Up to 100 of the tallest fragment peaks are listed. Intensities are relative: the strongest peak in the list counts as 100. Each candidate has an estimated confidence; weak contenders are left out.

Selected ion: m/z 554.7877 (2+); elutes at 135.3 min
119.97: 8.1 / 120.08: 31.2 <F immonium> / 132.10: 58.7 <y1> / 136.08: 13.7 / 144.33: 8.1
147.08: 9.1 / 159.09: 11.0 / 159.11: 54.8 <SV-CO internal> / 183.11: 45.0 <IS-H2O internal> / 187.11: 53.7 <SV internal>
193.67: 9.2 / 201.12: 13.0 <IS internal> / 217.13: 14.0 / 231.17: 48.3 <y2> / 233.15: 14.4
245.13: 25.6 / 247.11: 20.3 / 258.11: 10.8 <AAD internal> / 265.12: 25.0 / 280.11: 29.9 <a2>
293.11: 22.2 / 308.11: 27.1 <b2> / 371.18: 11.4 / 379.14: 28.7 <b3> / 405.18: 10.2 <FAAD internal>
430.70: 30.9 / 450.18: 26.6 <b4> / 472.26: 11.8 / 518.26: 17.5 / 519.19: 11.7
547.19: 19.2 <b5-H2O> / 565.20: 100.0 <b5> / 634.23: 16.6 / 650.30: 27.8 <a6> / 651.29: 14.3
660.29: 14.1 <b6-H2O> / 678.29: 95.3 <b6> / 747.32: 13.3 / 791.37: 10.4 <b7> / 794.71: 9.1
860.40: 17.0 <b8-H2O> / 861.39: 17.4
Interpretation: C(+57.02)FAADIISVL
Match probability: 99%
Chemical formula: C50H81N11O15S; Monoisotopic mass: 1107.5634 Da; Precursor mass error: -2.3 ppm; Share of listed intensity explained: 68%; Neutral mass: 1107.561 Da; Specificity: one end was not made by the enzyme

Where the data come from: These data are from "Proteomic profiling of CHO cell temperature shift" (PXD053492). Material from Cricetulus griseus was analysed. Experimental condition: strain: CHO-K1 (monoclonal antibody producing); material: cells; medium: SFM-II; treatment: temperature shift to 31 °C. Digestion enzyme: trypsin. These are HCD spectra acquired on Orbitrap Eclipse.